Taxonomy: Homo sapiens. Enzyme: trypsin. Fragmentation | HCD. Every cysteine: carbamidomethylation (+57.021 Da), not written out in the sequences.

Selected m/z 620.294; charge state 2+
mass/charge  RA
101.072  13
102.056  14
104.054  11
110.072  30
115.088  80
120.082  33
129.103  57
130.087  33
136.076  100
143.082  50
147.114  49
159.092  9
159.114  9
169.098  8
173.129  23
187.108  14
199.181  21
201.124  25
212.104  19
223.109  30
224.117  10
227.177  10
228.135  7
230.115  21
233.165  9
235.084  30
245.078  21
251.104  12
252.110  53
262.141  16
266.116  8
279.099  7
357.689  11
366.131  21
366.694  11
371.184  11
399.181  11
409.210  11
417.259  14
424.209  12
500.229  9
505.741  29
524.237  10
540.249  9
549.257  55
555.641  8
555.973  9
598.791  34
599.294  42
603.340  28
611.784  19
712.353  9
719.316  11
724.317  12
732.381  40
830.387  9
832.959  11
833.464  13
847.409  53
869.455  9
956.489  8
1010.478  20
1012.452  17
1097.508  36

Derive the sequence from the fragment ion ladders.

From precursor m/z 620.294 and charge 2+, the neutral mass comes to 1238.573 Da.

y ladder (C-terminus first), start = water + proton (19.018):
y1 147.114: +128.096 = K
y3 417.259: +270.145 = tentatively N + R, order unknown
y4 603.340: +186.081 = W
y5 732.381: +129.041 = E
y6 847.409: +115.028 = D
y7 1010.478: +163.069 = Y
y8 1097.508: +87.030 = S
From: last y ion; to: whole peptide (MH+); difference: 142.07 = maybe A + A

b series (read from the N-terminus; start 1.007, a proton):
b ion 143.082: +142.075 = maybe A + A
b ion 230.115: +87.033 = S

So far the sequence reads [gap 142.075]SYDEW[gap 270.145]K, with masses in place of the unread parts.

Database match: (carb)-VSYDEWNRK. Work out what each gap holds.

(carb)-V accounts for the 142.075 gap (calc. 142.074).
NR accounts for the 270.145 gap (calc. 270.144).
Total: 1238.568 Da calculated, 1238.573 Da from the precursor.

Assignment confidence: 99%
Ion assignments:
immonium E	102.056
a_1+	115.088
y_1-H2O+	129.103
y_1-NH3+	130.087
immonium Y	136.076
b_1+	143.082
y_1+	147.114
immonium W	159.092
b_2-H2O+	212.104
internal SY-CO	223.109
b_2+	230.115
internal DE	245.078
internal SY	251.104
internal YD	279.099
y_5-H2O++	357.689
internal SYD	366.131
y_5++	366.694
y_3+	417.259
y_6++	424.209
y_7++	505.741
y_8-H2O++	540.249
y_8++	549.257
y_4+	603.340
precursor-NH3++	611.784
y_5+	732.381
y_6-NH3+	830.387
y_6+	847.409
y_7+	1010.478
y_8+	1097.508